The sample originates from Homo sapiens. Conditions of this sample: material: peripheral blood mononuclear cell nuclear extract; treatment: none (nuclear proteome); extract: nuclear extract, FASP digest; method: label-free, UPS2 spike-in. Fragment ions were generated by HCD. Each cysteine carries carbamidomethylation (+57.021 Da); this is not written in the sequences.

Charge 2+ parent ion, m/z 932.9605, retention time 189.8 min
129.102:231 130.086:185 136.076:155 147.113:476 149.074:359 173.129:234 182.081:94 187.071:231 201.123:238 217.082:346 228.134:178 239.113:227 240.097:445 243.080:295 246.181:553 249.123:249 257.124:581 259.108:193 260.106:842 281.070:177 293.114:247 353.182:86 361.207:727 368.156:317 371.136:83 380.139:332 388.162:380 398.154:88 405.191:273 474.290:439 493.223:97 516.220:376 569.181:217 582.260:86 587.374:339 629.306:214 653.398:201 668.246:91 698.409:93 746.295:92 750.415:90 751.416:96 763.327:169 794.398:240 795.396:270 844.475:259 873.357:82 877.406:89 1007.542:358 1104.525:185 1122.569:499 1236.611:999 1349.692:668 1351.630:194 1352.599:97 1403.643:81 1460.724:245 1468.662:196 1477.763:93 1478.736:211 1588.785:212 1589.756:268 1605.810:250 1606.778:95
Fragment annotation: y1-H2O 129.102, y1-NH3 130.086, imm. Y 136.076, y1 147.113, internal LN 228.134, b2-NH3 243.080, y2 246.181, internal QQ 257.124, b2 260.106, internal YE 293.114, y3 361.207, b3-NH3 371.136, b3 388.162, y4 474.290, b4 516.220, y5 587.374, b5 629.306, y6-NH3 698.409, y13-H2O 2+ 794.398, y7 844.475, y8 1007.542, y9 1122.569, y10 1236.611, y11 1349.692, y12-NH3 1460.724, y12 1477.763, y13-NH3 1588.785, y13 1605.810
Leading candidate: MQQQLNDYEQLLDVK (confidence 0.99)
Modified residues: none | Chemical formula: C80H129N21O28S | Theoretical neutral mass: 1863.9037 Da | Error: +1.5 ppm | Bonds covered: 12 of 14 | Measured neutral mass: 1863.906 Da | Order taken from the database: M1-Q2, E9-Q10